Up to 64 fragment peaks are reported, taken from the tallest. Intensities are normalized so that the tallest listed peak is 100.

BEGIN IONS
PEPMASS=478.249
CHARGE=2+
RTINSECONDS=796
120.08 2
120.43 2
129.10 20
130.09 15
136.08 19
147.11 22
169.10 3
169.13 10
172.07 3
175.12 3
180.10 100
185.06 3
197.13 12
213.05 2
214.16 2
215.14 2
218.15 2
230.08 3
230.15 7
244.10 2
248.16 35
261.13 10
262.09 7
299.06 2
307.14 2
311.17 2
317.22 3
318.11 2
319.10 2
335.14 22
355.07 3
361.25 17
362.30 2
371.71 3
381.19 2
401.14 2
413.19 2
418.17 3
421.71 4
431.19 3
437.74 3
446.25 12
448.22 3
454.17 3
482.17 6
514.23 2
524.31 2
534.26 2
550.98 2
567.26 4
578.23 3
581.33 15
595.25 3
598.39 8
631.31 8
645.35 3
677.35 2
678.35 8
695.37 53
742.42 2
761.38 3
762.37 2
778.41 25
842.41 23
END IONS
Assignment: LM[Oxidation]NGYLTK [99%]
Chemical formula: C42H70N10O13S; Explained intensity: 64%; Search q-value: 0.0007; Protein: Transporter (CD630_30190, Q184K8); Position in protein: 259-266; Protein's organism: Clostridioides difficile; Precursor neutral mass: 954.483 Da; Residues the ladder does not order: none
Ions assigned: {"129.10": "y1-H2O", "130.09": "y1-NH3", "136.08": "imm. Y", "147.11": "y1", "172.07": "int. NG", "197.13": "b2-CH4SO", "215.14": "int. LT", "230.15": "y2-H2O", "248.16": "y2", "261.13": "b2", "262.09": "int. M[Oxidation]N", "311.17": "b3-CH4SO", "319.10": "int. M[Oxidation]NG", "335.14": "int. NGY", "361.25": "y3", "413.19": "y7-NH3^2", "421.71": "y7^2", "446.25": "parent-CH4SO^2", "448.22": "int. NGYL", "482.17": "int. M[Oxidation]NGY", "524.31": "y4", "567.26": "a5", "578.23": "b5-NH3", "581.33": "y5", "595.25": "b5", "678.35": "y6-NH3", "695.37": "y6", "778.41": "y7-CH4SO", "842.41": "y7"}

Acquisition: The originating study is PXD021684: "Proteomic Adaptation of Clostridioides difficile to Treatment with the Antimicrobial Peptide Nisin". This one is from Clostridioides difficile 630. Experimental condition: strain: 630Δerm; genotype: wild type; material: cells; medium: brain heart infusion; treatment: none (control, before nisin); time: 0 min; extract: membrane fraction; method: Q Exactive, top10 DDA. The sample was digested using trypsin. Fragmentation used: HCD.